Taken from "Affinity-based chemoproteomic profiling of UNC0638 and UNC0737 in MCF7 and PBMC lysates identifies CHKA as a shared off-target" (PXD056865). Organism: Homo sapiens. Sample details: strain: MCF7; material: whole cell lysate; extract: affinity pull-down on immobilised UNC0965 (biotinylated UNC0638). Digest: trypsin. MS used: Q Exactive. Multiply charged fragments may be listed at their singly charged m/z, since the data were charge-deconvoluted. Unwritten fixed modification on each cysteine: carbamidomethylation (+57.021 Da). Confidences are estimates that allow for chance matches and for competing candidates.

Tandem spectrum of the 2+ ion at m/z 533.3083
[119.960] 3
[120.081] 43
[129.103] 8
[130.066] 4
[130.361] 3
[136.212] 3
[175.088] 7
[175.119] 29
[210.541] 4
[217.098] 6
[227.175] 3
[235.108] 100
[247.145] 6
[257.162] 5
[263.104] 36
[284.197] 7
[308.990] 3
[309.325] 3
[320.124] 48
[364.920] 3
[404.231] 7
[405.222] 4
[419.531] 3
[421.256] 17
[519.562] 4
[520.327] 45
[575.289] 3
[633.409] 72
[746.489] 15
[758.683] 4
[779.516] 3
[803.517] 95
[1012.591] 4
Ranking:
  DFGLLVFVR (confidence 99%)
PTMs: none; Molecular formula: C52H80N12O12; Monoisotopic mass: 1064.6019 Da; Precursor mass error: +0.2 ppm; Explained intensity: 88%; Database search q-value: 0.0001; Species: Homo sapiens; Neutral mass: 1064.602 Da
Peaks accounted for:
[119.960] 3 ?
[120.081] 43 imm. F
[129.103] 8 ?
[130.066] 4 ?
[130.361] 3 ?
[136.212] 3 ?
[175.088] 7 ?
[175.119] 29 y1
[210.541] 4 ?
[217.098] 6 ?
[227.175] 3 internal-LL
[235.108] 100 a2
[247.145] 6 internal-VF
[257.162] 5 y2-NH3
[263.104] 36 b2
[284.197] 7 internal-GLL
[308.990] 3 ?
[309.325] 3 ?
[320.124] 48 b3
[364.920] 3 ?
[404.231] 7 y3-NH3
[405.222] 4 ?
[419.531] 3 ?
[421.256] 17 y3
[519.562] 4 ?
[520.327] 45 y4
[575.289] 3 ?
[633.409] 72 y5
[746.489] 15 y6
[758.683] 4 ?
[779.516] 3 ?
[803.517] 95 y7
[1012.591] 4 ?